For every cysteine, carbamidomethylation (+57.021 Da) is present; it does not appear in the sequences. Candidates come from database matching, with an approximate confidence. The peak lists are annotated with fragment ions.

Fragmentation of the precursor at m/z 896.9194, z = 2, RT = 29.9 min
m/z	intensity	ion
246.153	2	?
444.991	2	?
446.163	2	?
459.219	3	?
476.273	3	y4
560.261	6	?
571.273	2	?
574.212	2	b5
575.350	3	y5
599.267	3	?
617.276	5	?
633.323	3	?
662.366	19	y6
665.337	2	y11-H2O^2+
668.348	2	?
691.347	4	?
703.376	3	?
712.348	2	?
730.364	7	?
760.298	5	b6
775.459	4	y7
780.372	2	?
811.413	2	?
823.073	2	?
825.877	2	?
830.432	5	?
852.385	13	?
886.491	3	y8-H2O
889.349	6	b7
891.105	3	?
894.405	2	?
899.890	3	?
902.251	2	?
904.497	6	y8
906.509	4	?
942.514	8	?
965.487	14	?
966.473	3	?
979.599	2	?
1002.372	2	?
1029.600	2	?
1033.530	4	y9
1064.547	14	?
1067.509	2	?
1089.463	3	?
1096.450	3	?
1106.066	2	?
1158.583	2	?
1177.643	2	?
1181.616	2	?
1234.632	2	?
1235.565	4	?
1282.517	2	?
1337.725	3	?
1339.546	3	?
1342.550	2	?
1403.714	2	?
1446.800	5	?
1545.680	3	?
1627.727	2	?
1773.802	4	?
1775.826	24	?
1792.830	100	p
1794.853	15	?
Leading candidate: ENSDQWEELSVTKVE
Match confidence: almost certain, 99%
Modifications: none
Bond coverage: 7 of 14
Protein match: Ubiquitin-like domain-containing protein (AM587_10015788, W2J5J9)
Protein positions: 80-94
Taxon: Phytophthora nicotianae
Neutral mass: 1791.824 Da
Peptide ends: one end was not made by the enzyme
Order taken from the database: E1-Q5, T12-E15

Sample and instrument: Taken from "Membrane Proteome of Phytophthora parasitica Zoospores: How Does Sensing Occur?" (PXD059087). Species sampled: Phytophthora nicotianae. Sample conditions: material: zoospore flagella membrane fraction; time: zoospore stage; medium: V8 liquid medium, then 2% water agar for 7 days, zoospores released in water; extract: membrane-enriched (Mem-PER), SDS-PAGE gel band in-gel tryptic digest. The proteins had been digested by trypsin. Instrument of acquisition: timsTOF Pro.